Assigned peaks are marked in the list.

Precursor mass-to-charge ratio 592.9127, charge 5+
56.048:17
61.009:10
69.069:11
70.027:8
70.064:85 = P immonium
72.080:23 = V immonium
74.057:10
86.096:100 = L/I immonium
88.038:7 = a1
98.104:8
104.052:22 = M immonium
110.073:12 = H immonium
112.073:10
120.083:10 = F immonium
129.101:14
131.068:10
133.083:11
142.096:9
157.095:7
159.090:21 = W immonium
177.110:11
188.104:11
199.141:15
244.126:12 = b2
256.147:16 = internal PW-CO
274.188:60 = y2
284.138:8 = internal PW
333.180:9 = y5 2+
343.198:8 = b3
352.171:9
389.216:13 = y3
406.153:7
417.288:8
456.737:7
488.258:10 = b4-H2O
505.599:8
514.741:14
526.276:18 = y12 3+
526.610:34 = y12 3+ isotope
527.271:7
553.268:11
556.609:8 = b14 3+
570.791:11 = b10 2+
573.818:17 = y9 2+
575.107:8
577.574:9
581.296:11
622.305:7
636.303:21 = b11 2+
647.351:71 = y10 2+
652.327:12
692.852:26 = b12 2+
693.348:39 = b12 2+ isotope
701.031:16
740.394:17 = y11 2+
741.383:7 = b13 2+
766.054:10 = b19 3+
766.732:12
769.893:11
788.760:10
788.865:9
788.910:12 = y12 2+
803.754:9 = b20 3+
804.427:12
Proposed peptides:
  DKVYPEGTHIMIPWFERPVIYDVR (secure)
Modified residues: none | Molecular formula: C139H206N34O36S | Theoretical neutral mass: 2959.5055 Da | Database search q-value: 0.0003 | Source protein: Prohibitin (L484_010535, W9R5K3)

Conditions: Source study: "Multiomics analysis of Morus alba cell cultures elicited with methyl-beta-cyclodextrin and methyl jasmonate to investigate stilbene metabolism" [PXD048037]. Sample: Morus alba. Sample conditions: material: suspension culture cells; extract: total protein, phenol extraction, tryptic digest; time: 24 h. enzyme=trypsin. Instrument: 6550 iFunnel Q-TOF LC/MS; fragmentation: CID.